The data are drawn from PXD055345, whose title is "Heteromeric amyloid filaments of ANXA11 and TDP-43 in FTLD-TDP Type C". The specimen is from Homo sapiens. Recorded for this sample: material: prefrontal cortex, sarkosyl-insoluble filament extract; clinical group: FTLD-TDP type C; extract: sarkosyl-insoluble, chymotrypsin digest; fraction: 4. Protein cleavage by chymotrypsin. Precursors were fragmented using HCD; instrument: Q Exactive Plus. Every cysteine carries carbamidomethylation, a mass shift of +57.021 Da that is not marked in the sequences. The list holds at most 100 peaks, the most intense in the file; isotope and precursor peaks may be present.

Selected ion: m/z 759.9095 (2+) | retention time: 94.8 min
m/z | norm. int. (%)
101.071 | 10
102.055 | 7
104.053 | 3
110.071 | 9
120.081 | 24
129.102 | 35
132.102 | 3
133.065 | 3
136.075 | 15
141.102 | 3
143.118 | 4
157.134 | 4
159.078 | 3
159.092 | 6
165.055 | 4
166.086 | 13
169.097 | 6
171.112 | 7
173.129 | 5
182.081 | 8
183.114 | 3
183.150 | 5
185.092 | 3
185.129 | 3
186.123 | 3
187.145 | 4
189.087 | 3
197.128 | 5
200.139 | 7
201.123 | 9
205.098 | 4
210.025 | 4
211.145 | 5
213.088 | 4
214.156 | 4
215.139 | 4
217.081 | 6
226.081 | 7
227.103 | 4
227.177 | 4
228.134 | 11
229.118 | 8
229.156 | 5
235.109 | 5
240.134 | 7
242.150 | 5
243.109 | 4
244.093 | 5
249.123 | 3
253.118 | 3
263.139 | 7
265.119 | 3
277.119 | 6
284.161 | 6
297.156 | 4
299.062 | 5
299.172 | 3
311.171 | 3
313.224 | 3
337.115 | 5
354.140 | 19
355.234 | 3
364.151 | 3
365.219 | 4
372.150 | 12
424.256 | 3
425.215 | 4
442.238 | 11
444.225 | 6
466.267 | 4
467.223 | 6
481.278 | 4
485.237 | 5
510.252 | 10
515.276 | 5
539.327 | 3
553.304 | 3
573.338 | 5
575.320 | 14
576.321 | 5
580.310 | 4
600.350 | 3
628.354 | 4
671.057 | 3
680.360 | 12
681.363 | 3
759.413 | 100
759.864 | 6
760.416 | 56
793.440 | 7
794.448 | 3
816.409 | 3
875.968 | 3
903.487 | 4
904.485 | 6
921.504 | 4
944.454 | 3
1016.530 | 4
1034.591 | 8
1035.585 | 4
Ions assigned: 101.07 [imm(Q)], 102.06 [a1], 120.08 [imm(F)], 166.09 [y1], 226.08 [b2-H2O], 244.09 [b2], 277.12 [y2-H2O], 299.17 [internal QIG], 354.14 [b3-H2O], 355.23 [internal QLL], 364.15 [y3-H2O], 372.15 [b3], 467.22 [b4-H2O], 485.24 [b4], 510.25 [y4], 580.31 [b5-H2O], 680.36 [y6], 681.36 [y6 M+1], 793.44 [y7], 794.45 [y7 M+1], 903.49 [y8-H2O], 904.49 [y8-NH3], 921.50 [y8], 1034.59 [y9]
Ranked matches:
  ENQLLQIGLKSEF (99%)
Matched intensity: 25%
Backbone bonds with an ion: 8 of 12
Protein match: AP-2 complex subunit alpha-2 (AP2A2, O94973)
Protein positions: 719-731
Protein's organism: Homo sapiens
Neutral mass: 1517.804 Da